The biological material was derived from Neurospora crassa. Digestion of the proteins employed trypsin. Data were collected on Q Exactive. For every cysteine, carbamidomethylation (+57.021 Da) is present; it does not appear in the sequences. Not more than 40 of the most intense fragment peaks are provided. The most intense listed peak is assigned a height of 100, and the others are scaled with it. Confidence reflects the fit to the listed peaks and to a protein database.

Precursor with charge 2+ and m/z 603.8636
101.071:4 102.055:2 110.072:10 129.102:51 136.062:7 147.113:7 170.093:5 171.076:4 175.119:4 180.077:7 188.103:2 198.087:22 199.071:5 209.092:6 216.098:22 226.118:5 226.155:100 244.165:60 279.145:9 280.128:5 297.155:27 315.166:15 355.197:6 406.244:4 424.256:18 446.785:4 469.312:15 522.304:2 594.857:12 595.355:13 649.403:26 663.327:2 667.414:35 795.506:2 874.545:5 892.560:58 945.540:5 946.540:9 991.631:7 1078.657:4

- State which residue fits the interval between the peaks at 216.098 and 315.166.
  For a gap of 99.068, the match is valine (V), with residue mass 99.068.

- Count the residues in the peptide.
  It contains 11 residues.

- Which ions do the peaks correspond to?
  147.113  y1+ +K
244.165  y2+ +P
469.312  y4+ +PK
667.414  y6+ +PT
795.506  y7+ +K
892.560  y8+ +P
446.785  y8++
991.631  y9+ +V
1078.657  y10+ +S
216.098  b2+ +QS
315.166  b3+ +V
129.102  y1-H2O+
226.155  y2-H2O+
649.403  y6-H2O+
874.545  y8-H2O+
198.087  b2-H2O+
199.071  b2-NH3+
297.155  b3-H2O+
522.304  b5-H2O+
945.540  b9-H2O+
946.540  b9-NH3+
101.071  a1+
188.103  a2+
594.857  p-H2O++
595.355  p-NH3++
424.256  int. PKPT

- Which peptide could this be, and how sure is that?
  QSVPKPTPKPK (prob. 0.99)

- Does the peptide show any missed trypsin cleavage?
  None.

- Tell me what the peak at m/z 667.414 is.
  Ion y6+ is the peak at m/z 667.414: the last 6 residues (PTPKPK), charge 1+.